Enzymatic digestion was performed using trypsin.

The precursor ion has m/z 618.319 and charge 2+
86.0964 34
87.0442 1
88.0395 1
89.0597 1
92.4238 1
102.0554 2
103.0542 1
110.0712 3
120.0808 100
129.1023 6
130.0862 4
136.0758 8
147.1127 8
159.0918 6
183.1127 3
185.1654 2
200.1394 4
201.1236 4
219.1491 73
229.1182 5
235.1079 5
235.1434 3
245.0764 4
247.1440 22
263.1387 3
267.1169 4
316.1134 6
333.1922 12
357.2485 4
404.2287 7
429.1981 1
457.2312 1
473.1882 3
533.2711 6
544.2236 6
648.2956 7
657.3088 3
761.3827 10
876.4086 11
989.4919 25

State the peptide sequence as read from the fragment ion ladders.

A neutral mass of 1234.623 Da follows from the precursor at m/z 618.319 with charge 2+.

y fragments, read from the C-terminus, starting with one water and one proton (19.018):
y1 147.1127: +128.0949 = K
y2 333.1922: +186.0795 = W
y3 404.2287: +71.0365 = A
y4 533.2711: +129.0424 = E
y5 648.2956: +115.0245 = D
y6 761.3827: +113.0871 = L/I
y7 876.4086: +115.0259 = D
y8 989.4919: +113.0833 = L/I
The gap from the last y ion to the whole peptide (MH+) is 246.14, which corresponds to a gap that may be F + V (this step gives no order)

Result: <gap 246.14>LDLDEAWK, incomplete where a mass is shown. Read L as L or I.

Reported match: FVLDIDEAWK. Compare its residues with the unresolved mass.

246.14 Da is FV, whose residues add up to 246.137.
Its calculated mass is 1234.623 Da, and the precursor gives 1234.623.

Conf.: 99%
Marked peaks: y1 at 147.1127 | y2 at 333.1922 | y3 at 404.2287 | y4 at 533.2711 | y5 at 648.2956 | y6 at 761.3827 | y7 at 876.4086 | y8 at 989.4919 | b2 at 247.1440 | y1-H2O at 129.1023 | y1-NH3 at 130.0862 | a2 at 219.1491 | int. LD-CO at 201.1236 | int. LD at 229.1182 | int. DE at 245.0764 | int. DEA at 316.1134 | int. IDEA at 429.1981 | int. LDID at 457.2312 | int. DIDE at 473.1882 | L/I immonium at 86.0964 | D immonium at 88.0395 | E immonium at 102.0554 | F immonium at 120.0808 | W immonium at 159.0918